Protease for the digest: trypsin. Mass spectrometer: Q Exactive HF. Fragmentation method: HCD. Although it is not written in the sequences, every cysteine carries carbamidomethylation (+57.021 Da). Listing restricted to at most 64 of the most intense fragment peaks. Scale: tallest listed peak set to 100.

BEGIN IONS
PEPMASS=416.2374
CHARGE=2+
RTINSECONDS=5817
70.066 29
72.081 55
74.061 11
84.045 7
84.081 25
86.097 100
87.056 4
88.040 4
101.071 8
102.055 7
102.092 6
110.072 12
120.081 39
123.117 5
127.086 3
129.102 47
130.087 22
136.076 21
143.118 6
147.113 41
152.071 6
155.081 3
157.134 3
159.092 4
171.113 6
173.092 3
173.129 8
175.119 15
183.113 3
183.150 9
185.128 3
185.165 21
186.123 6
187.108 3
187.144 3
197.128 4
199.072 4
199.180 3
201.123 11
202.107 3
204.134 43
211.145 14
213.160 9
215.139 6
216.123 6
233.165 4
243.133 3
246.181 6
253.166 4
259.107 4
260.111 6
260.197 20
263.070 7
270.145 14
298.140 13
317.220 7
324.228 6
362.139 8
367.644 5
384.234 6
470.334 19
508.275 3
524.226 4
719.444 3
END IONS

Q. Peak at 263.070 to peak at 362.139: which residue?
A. Observed difference: 99.069. Matching residue: valine (V). Residue mass: 99.068.

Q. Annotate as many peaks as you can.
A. 147.113 y1 +K; 260.197 y2 +L; 470.334 y4 +PI; 263.070 b2 +M(+15.99)D; 362.139 b3 +V; 129.102 y1-H2O; 130.087 y1-NH3; 199.072 b2-CH4SO; 298.140 b3-CH4SO; 508.275 b5-CH4SO; 384.234 prec-CH4SO++; 324.228 PIL internal; 70.066 Imm-P; 72.081 Imm-V; 84.081 Imm-K-NH3; 86.097 Imm-L/I; 88.040 Imm-D

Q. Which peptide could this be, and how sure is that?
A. M(+15.99)DVPILK [0.95]

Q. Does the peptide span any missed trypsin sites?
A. Zero missed sites.

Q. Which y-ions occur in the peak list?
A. y1, y2 and y4.